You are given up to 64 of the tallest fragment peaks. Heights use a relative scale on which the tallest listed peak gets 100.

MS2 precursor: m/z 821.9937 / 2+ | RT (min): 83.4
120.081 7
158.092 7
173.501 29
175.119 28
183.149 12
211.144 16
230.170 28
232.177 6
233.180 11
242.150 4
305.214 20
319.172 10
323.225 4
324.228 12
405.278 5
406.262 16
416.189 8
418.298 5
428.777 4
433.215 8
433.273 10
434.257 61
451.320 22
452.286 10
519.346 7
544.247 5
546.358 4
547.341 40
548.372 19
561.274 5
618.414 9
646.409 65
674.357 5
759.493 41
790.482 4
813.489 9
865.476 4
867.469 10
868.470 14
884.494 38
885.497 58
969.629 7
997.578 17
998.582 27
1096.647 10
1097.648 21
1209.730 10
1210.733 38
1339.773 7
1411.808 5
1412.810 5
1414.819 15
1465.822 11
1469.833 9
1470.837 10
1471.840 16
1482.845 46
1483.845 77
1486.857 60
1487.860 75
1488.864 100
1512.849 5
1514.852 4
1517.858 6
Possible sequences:
1. (tmtpro)-ELVIPLIQNGSR | 0.99
Mods: a TMTpro tag on the N-terminus
Formula: C67[13C]7H128N18[15N]2O21
Explained intensity: 36%
Fragment assignments: {"158.092": "y1-17", "175.119": "y1", "305.214": "intact tag", "319.172": "y3", "324.228": "IPL internal", "406.262": "a1", "416.189": "y4-17", "433.215": "y4", "434.257": "b1", "452.286": "PLIQ internal", "519.346": "a2", "544.247": "y5-17", "547.341": "b2", "561.274": "y5", "618.414": "a3", "646.409": "b3", "674.357": "y6", "759.493": "b4", "867.469": "y8-17", "884.494": "y8", "969.629": "b6", "997.578": "y9", "1096.647": "y10", "1209.730": "y11"}

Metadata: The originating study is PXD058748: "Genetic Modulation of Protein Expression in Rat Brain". Taxonomy: Rattus norvegicus. Experimental condition: material: whole brain. Proteins were proteolysed with trypsin. Instrument = Orbitrap Fusion; fragmentation = HCD.